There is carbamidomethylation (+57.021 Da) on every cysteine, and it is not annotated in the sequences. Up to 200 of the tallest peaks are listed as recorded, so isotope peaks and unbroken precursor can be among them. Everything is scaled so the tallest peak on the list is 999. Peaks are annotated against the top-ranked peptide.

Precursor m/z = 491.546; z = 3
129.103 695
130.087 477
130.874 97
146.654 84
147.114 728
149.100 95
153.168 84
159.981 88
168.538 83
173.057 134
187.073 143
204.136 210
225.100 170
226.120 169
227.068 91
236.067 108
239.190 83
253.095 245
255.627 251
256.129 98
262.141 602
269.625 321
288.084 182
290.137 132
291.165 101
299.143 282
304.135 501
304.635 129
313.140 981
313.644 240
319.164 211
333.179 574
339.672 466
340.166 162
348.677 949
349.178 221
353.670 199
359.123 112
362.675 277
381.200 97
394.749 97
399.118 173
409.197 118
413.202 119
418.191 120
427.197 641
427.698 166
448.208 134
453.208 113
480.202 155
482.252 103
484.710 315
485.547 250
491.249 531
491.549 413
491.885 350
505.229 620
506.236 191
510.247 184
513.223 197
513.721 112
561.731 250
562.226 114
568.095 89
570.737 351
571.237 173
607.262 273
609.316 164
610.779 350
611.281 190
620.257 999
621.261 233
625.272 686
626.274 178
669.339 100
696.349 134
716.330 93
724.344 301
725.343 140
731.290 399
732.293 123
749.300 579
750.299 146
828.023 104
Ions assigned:
y1 147.114
y2 262.141
y3 333.179
y4 448.208
y5 505.229
y6 620.257
y7 749.300
y11(2+) 610.779
y12(3+) 453.208
b2 253.095
b3 409.197
b4(2+) 269.625
b5 625.272
b5(2+) 313.140
b6 724.344
b6(2+) 362.675
b7(2+) 427.197
b8(2+) 484.710
b9(2+) 513.223
b10(2+) 570.737
y1-H2O 129.103
y1-NH3 130.087
y7-H2O 731.290
b5-H2O 607.262
b5-H2O(2+) 304.135
b6-H2O(2+) 353.670
b7-H2O(2+) 418.191
b10-H2O(2+) 561.731
a2 225.100
a3 381.200
a6 696.349
parent-H2O(3+) 485.547
parent(3+) 491.549
internal DG 173.057
internal DA 187.073
internal DGD 288.084
internal DGDA 359.123
internal HRES 510.247
b5-H2O(2+) 13C 304.635
b5(2+) 13C 313.644
b7(2+) 13C 427.698
parent(3+) 13C 491.885
y5 13C 506.236
b9(2+) 13C 513.721
b10(2+) 13C 571.237
y11(2+) 13C 611.281
y6 13C 621.261
b5 13C 626.274
b6 13C 725.343
y7-H2O 13C 732.293
y7 13C 750.299
Best candidate: DHRESVEDGDADK (secure, 99%)
Calculated monoisotopic mass: 1471.6175 Da
Explained intensity: 73%
Protein: Serine/arginine repetitive matrix protein 1-like (LOC113503657, A0A7E5WMZ1)
Residues: 65-77
Observed mass: 1471.616 Da

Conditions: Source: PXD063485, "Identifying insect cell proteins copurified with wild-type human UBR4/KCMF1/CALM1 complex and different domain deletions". Sample organism: Trichoplusia ni. Conditions of this sample: strain: High Five cells; material: purified recombinant human UBR4/KCMF1/CALM1 complex with copurified insect proteins; extract: HisTrap affinity and size-exclusion purification. Proteins were subjected to digestion with trypsin. The measurements used Orbitrap Exploris 480 as the mass spectrometer and HCD for fragmentation.